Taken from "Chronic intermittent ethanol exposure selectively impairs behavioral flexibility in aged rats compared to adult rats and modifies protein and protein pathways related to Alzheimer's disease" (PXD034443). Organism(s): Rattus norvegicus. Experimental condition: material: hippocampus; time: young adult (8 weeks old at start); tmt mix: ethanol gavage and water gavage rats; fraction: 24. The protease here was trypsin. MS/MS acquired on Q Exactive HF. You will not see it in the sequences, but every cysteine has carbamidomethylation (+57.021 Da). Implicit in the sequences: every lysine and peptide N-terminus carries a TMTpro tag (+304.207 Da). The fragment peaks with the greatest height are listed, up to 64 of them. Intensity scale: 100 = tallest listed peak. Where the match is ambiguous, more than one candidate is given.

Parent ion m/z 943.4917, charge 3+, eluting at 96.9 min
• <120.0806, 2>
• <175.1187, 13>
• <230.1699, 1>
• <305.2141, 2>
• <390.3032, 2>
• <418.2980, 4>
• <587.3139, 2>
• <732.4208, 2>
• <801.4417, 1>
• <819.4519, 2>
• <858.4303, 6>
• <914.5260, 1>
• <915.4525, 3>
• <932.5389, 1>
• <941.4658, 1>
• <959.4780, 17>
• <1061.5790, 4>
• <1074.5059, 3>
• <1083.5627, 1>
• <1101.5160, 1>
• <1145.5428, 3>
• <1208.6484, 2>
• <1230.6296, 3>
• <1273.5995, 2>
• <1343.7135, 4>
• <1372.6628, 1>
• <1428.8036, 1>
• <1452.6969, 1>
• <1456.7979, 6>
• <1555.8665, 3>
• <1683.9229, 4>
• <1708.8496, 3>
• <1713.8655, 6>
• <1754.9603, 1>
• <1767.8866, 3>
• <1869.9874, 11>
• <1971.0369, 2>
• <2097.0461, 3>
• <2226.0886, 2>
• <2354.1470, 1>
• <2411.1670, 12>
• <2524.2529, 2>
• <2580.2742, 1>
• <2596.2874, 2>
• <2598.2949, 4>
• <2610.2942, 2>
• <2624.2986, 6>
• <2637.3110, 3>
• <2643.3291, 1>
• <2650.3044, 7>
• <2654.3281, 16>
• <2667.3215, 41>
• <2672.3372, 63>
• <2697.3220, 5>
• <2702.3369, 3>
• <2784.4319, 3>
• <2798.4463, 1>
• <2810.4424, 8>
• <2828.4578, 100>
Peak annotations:
Imm-F 120.0806
y1 175.1187
tag ion 305.2141
a1 390.3032
b1 418.2980
y5 587.3139
b4 732.4208
b5-H2O 801.4417
b5 819.4519
y8 858.4303
b6-H2O 914.5260
b6 932.5389
y9-H2O 941.4658
y9 959.4780
y10 1074.5059
b7 1083.5627
y11 1145.5428
b8 1230.6296
y12 1273.5995
b9 1343.7135
y13 1372.6628
a10 1428.8036
b10 1456.7979
b11 1555.8665
b12 1683.9229
b13 1754.9603
b14 1869.9874
b15 1971.0369
y19 2097.0461
y20 2226.0886
y21 2354.1470
y22 2411.1670
b22-NH3 2637.3110
b22 2654.3281
precursor 2828.4578
Sequence: IGQESLEFILVQADTPSSPSIDR with a sodium ion in place of a proton (+21.982 Da) (unlocalised)
Posterior probability: 0.90
Observed mass: 2827.453 Da